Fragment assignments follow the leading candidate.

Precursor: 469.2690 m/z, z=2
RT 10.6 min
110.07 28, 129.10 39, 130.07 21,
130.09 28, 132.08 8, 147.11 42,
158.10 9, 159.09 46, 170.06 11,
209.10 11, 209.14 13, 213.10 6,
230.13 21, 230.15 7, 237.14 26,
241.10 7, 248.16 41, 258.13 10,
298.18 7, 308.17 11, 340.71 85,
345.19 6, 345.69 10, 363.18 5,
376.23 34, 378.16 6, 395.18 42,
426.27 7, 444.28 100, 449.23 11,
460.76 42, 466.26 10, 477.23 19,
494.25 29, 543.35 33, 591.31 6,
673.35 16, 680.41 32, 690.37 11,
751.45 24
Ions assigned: 147.11 [y1 +K], 248.16 [y2 +T], 444.28 [y4 +PV], 543.35 [y5 +V], 680.41 [y6 +H], 340.71 [y6^2+], 751.45 [y7 +A], 376.23 [y7^2+], 258.13 [b2 +WA], 395.18 [b3 +H], 494.25 [b4 +V], 591.31 [b5 +P], 690.37 [b6 +V], 345.69 [b6^2+], 129.10 [y1-18], 130.09 [y1-17], 230.15 [y2-18], 426.27 [y4-18], 230.13 [a2], 466.26 [a4], 460.76 [parent-17^2+], 209.10 [internal AH], 209.14 [internal HV-28], 237.14 [internal HV], 298.18 [internal PVT], 308.17 [internal AHV], 110.07 [imm. H], 159.09 [imm. W]
Top candidate: WAHVPVTK [99%]
Mass error: +5.7 ppm
Intensity explained: 87%
Bond coverage: 7 of 7
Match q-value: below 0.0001
Species: Acididesulfobacillus acetoxydans
Observed mass: 936.523 Da
Order not fixed by the main ion series: none

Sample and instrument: Sample from Acididesulfobacillus acetoxydans. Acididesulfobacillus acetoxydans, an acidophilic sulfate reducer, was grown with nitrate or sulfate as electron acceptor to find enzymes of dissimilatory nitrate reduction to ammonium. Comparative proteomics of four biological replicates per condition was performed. Sample details: strain: DSM 29876; material: cells; medium: anoxic basal medium with glycerol and yeast extract; time: mid-exponential phase; treatment: nitrate as electron acceptor (20 mM nitrate). For digestion, trypsin was used. Precursors were fragmented using HCD; instrument: Orbitrap Exploris 480.